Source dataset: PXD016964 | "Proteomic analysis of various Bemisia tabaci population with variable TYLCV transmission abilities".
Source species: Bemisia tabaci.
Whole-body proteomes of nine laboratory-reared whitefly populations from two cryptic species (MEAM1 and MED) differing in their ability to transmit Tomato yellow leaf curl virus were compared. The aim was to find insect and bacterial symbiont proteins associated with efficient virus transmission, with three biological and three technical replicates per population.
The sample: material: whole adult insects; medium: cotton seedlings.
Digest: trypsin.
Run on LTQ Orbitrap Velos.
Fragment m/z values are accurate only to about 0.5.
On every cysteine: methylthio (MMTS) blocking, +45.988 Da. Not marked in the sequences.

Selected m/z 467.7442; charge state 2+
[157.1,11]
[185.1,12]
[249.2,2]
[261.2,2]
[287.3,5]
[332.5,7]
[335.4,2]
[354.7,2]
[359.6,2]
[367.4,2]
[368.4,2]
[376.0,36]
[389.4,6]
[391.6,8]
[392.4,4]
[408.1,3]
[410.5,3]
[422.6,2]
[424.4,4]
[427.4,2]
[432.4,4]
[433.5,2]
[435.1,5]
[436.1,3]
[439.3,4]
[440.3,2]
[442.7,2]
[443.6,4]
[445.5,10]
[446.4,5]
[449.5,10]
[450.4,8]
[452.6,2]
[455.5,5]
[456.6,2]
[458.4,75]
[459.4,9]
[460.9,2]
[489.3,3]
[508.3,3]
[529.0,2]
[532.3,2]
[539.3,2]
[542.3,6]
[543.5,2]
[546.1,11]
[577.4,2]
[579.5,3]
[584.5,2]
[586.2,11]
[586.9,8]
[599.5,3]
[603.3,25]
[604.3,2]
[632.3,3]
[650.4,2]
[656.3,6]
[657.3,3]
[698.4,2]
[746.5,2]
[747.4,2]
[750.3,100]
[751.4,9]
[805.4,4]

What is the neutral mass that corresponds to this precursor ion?
Applying (m/z − 1.00728) × 2 yields 933.474 Da.

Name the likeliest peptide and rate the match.
AIFGGPGGMK
Reliability: very strong

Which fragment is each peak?
489.3 → y5
546.1 → y6
603.3 → y7
750.3 → y8
376.0 → y8²⁺
185.1 → b2
586.2 → y7-NH3
157.1 → a2
458.4 → precursor-H2O²⁺
604.3 → y7 isotope
751.4 → y8 isotope